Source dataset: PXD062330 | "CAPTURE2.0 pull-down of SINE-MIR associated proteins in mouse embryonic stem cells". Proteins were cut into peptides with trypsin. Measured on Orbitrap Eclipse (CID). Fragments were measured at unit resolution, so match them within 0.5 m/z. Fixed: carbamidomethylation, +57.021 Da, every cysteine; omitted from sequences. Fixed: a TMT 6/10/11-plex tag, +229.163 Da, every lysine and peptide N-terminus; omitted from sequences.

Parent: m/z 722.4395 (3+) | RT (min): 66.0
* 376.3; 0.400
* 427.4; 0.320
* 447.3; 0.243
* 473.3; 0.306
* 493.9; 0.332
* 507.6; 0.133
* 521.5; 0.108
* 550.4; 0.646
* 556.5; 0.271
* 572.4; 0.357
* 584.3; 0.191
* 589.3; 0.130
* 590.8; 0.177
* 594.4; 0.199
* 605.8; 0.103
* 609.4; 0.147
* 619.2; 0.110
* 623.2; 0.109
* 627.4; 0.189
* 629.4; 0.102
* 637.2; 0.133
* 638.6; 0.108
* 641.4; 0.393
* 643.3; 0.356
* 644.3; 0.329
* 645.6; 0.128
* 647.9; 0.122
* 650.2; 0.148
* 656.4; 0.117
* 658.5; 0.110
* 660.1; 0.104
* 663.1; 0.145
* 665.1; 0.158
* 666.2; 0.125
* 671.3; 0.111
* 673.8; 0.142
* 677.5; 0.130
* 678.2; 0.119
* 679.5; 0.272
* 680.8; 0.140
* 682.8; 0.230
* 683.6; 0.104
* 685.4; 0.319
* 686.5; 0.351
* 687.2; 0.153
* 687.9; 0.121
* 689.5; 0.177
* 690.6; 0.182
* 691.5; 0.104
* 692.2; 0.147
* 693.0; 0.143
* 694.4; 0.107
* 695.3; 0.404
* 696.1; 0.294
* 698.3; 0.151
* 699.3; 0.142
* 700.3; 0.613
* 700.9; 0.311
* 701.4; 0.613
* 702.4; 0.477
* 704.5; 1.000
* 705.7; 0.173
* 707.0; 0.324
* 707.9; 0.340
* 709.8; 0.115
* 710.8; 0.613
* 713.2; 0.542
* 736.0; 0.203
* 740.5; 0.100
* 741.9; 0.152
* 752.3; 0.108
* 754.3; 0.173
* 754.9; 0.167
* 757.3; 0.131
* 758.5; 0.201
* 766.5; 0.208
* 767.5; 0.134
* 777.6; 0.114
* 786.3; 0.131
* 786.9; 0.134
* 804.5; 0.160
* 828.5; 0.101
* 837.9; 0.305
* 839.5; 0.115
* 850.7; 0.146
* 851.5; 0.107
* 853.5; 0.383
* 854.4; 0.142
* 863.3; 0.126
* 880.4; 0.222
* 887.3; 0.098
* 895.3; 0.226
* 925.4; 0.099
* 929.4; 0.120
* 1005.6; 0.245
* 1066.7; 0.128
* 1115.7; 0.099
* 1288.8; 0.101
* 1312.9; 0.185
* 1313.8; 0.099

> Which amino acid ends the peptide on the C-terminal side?
K, lysine.

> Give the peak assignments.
{"376.3": "y1", "447.3": "y2", "594.4": "y3", "695.3": "y4", "766.5": "y5", "880.4": "y6", "1066.7": "y7", "493.9": "b5++", "550.4": "b6++", "643.3": "b7++", "700.3": "b8++", "736.0": "b9++", "767.5": "y5 iso1"}

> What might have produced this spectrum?
KQSALLWNATFAK
Match confidence: 0.99
Other candidates: -

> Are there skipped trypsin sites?
1 skipped, after K1.

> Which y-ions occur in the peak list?
y1, y2, y3, y4, y5, y6 and y7.

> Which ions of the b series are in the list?
b5, b6, b7, b8 and b9.